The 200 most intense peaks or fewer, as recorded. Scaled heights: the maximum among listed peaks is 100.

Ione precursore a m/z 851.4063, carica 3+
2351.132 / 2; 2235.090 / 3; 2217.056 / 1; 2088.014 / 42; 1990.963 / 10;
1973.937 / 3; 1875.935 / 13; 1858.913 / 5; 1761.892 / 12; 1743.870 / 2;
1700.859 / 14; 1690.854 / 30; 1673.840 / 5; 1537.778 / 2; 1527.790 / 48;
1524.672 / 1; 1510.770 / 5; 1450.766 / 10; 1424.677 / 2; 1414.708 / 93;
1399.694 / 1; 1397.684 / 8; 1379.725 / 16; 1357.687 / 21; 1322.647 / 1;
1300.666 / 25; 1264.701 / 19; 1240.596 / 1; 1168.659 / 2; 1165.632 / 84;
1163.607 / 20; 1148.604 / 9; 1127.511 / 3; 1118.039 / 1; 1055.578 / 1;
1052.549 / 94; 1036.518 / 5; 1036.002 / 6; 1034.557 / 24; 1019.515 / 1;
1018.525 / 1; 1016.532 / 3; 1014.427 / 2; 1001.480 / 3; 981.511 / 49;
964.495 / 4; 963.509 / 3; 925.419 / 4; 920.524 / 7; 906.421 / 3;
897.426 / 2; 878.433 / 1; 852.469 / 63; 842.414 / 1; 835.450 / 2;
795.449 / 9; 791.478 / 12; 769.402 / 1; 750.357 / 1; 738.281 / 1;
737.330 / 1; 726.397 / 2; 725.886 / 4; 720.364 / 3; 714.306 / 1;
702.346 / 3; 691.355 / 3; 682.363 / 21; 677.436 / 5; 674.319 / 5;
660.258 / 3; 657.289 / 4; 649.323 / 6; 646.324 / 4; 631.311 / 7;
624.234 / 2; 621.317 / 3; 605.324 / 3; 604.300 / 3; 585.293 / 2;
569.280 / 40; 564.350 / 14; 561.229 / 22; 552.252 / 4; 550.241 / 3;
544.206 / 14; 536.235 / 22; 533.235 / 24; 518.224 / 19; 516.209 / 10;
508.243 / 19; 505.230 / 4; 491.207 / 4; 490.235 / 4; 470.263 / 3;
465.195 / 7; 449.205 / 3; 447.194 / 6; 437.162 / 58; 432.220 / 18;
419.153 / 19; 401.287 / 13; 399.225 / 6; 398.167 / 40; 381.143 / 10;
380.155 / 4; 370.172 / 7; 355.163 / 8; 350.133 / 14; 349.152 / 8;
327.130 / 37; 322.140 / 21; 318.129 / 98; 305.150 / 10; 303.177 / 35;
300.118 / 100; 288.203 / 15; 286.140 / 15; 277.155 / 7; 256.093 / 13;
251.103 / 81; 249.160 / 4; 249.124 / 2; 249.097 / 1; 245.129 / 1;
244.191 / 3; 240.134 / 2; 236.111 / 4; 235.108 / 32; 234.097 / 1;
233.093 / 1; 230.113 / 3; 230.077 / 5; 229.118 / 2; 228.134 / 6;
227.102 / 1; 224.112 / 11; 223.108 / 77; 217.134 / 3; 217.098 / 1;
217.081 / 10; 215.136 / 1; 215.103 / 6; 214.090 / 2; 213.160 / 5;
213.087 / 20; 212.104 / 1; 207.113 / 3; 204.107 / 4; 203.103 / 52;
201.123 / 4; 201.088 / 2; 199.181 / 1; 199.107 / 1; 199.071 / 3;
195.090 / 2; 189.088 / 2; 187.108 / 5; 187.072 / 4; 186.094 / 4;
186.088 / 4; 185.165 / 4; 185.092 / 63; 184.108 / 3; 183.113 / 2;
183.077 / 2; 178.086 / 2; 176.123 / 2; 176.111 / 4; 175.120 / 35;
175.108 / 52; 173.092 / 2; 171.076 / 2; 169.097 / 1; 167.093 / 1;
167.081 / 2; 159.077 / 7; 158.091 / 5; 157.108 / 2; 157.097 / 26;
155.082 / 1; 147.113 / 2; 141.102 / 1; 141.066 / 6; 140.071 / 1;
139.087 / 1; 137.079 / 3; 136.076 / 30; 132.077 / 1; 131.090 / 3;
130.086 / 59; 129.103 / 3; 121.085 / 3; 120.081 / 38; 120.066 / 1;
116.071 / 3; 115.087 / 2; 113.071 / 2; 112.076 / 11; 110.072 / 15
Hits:
- TTDFPDNAYIGGHENENLYIIR - 99%
Modified residues: none; Precursor mass error: -0.3 ppm; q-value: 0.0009; Observed mass: 2551.197 Da; Order taken from the database: none
Fragment annotation: y1 = 175.12; y2 = 288.20; y3 = 401.29; y4 = 564.35; y5 = 677.44; y6 = 791.48; y7 = 920.52; y8 = 1034.56; y9 = 1163.61; y10 = 1300.67; y11 = 1357.69; y12 = 1414.71; y13 = 1527.79; y14 = 1690.85; y15 = 1761.89; y16 = 1875.94; y17 = 1990.96; y18 = 2088.01; y19 = 2235.09; y19++ = 1118.04; b2 = 203.10; b3 = 318.13; b4 = 465.20; y1-H2O = 157.11; y1-NH3 = 158.09; y12-NH3 = 1397.68; y13-NH3 = 1510.77; y14-NH3 = 1673.84; y15-H2O = 1743.87; y16-NH3 = 1858.91; y17-NH3 = 1973.94; y18-NH3++ = 1036.00; y19-H2O = 2217.06; b2-H2O = 185.09; b3-H2O = 300.12; a2 = 175.11; internal NA = 186.09; internal TD-CO = 189.09; internal TD-H2O = 199.07; internal AY-CO = 207.11; internal PD = 213.09; internal TD = 217.08; internal FP-CO = 217.13; internal NL = 228.13; internal DN = 230.08; internal AY = 235.11; internal FP = 245.13; internal YI-CO = 249.16; internal YI = 277.16; internal PDN = 327.13; internal NAY = 349.15; internal PDNA = 398.17; internal PDNAY = 561.23; internal PDNAYI = 674.32; H immonium = 110.07; F immonium = 120.08; Y immonium = 136.08; F immonium isotope = 121.09; Y immonium isotope = 137.08; a2 isotope = 176.11; y1 isotope = 176.12; b2-H2O isotope = 186.09; b2 isotope = 204.11; internal PD isotope = 214.09; internal AY isotope = 236.11

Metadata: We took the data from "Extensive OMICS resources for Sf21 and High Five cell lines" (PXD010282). Species in the dataset: Spodoptera frugiperda and Trichoplusia ni. The sample: strain: Sf21; material: cells; extract: tryptic peptides, high pH reversed-phase prefractionated; method: MaxQuant Andromeda peak list, HCD FTMS. Proteolysis was carried out with trypsin. Fragment m/z values are singly charged equivalents where a charge could be assigned, and as recorded otherwise.